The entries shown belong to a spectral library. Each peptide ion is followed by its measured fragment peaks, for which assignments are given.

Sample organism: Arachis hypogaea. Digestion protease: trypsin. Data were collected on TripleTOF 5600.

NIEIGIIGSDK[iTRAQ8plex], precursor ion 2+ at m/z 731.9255
> 141.093		13
> 143.104		12
> 145.109		14
> 147.112		15
> 175.120		12
> 186.099		17
> 187.100		77
> 189.106		66
> 200.140		58 [a2]
> 201.185		28
> 203.186		14
> 219.195		29
> 221.196		15
> 228.136		63 [b2]
> 301.143		45
> 302.141		23
> 302.155		27
> 303.153		32
> 305.211		18 [whole tag]
> 357.179		77 [b3]
> 414.211		20
> 414.232		37
> 415.224		33
> 416.228		36
> 451.317		72 [y1]
> 470.258		16 [b4]
> 505.295		21
> 522.347		38
> 522.367		14
> 527.284		30 [b5]
> 527.303		21
> 529.321		18
> 566.344		17 [y2]
> 640.365		18 [b6]
> 653.384		12 [y3]
> 694.387		42
> 694.413		40
> 710.368		22
> 710.393		91 [y4]
> 710.420		24
> 804.444		18
> 805.419		13
> 822.436		16
> 822.476		16
> 823.463		68
> 823.491		46 [y5]
> 823.509		24
> 846.382		12
> 846.411		53
> 935.504		13
> 935.539		100
> 936.527		33
> 993.567		51
> 993.603		31 [y7]
> 1048.583		18
> 1048.616		16
> 1048.641		12
> 1048.656		12
> 1106.637		13
> 1106.666		15 [y8]
> 1106.707		13
> 1275.715		13
> 1462.726		15
> 1462.774		18
Confidence: firm